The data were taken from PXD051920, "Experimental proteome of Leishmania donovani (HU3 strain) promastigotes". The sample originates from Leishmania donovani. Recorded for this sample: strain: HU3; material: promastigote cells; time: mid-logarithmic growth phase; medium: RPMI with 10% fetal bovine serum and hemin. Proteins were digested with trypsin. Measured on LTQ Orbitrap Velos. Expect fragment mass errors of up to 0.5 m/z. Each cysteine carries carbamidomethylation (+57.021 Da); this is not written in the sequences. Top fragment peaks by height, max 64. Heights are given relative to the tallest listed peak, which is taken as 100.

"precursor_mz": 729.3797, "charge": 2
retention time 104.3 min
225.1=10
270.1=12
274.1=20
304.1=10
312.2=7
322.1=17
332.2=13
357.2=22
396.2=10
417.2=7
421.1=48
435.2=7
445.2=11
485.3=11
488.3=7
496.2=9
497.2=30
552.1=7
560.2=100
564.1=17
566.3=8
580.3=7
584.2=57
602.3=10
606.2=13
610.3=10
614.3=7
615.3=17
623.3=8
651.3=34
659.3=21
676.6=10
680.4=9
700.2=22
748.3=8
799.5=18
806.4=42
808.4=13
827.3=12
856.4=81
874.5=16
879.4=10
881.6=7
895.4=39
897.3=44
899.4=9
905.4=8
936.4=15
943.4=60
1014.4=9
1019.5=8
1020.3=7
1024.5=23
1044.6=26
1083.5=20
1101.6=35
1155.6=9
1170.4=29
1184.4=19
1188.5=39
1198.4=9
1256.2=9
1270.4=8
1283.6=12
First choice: GIVSGTSGSQYFVR (confidence 0.99)
Calculated mass: 1456.7310 Da
Mass error: +9.5 ppm
Share of listed intensity explained: 48%
Bonds covered: 10 of 13
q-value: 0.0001
Protein's organism: Leishmania donovani
Observed mass: 1456.745 Da
Peak assignments:
- 274.1: y2
- 421.1: y3
- 584.2: y4
- 799.5: y6
- 856.4: y7
- 943.4: y8
- 1044.6: y9
- 1101.6: y10
- 1188.5: y11
- 270.1: b3
- 357.2: b4
- 602.3: b7
- 659.3: b8
- 874.5: b10
- 1184.4: b12
- 1283.6: b13
- 566.3: y4-H2O
- 1083.5: y10-H2O
- 1170.4: y11-H2O
- 396.2: b5-H2O
- 497.2: b6-H2O
- 1019.5: b11-H2O